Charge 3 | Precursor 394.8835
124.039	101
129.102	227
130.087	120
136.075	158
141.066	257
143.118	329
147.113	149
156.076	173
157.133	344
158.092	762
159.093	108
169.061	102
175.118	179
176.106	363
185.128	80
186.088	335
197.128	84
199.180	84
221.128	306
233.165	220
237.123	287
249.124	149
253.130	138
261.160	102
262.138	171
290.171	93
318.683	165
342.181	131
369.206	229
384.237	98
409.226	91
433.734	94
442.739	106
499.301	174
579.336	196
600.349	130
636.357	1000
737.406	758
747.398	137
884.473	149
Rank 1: NAIFTGGIRPH (secure, 99%)
Modified residues: none | Chemical formula: C53H83N17O14 | Bond coverage: 8 of 10 | Protein match: Dihydroorotase (pyrC, Q1LRD4) | Location: 206-216 | Termini: one end was not made by the enzyme | Order not fixed by the main ion series: N1-A2, G7-I8
Peaks accounted for:
124.039	101 "none"
129.102	227 "none"
130.087	120 "none"
136.075	158 "none"
141.066	257 "none"
143.118	329 "none"
147.113	149 "none"
156.076	173 "y1"
157.133	344 "AI-CO internal"
158.092	762 "a2"
159.093	108 "a2 M+1"
169.061	102 "b2-NH3"
175.118	179 "none"
176.106	363 "none"
185.128	80 "AI internal"
186.088	335 "b2"
197.128	84 "none"
199.180	84 "none"
221.128	306 "FT-CO internal"
233.165	220 "IF-CO internal"
237.123	287 "none"
249.124	149 "FT internal"
253.130	138 "y2"
261.160	102 "IF internal"
262.138	171 "none"
290.171	93 "y5^2"
318.683	165 "y6^2"
342.181	131 "none"
369.206	229 "y7^2"
384.237	98 "GGIR internal"
409.226	91 "y3"
433.734	94 "y8-H2O^2"
442.739	106 "y8^2"
499.301	174 "none"
579.336	196 "y5"
600.349	130 "none"
636.357	1000 "y6"
737.406	758 "y7"
747.398	137 "none"
884.473	149 "y8"

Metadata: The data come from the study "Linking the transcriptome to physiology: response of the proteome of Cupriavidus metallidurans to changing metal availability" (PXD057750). The sample analysed here came from Cupriavidus metallidurans CH34. Experimental condition: medium: Tris-buffered mineral salt medium with sodium gluconate. Protease used: trypsin. Fragmentation was carried out by HCD, with Orbitrap Exploris 480 as the instrument.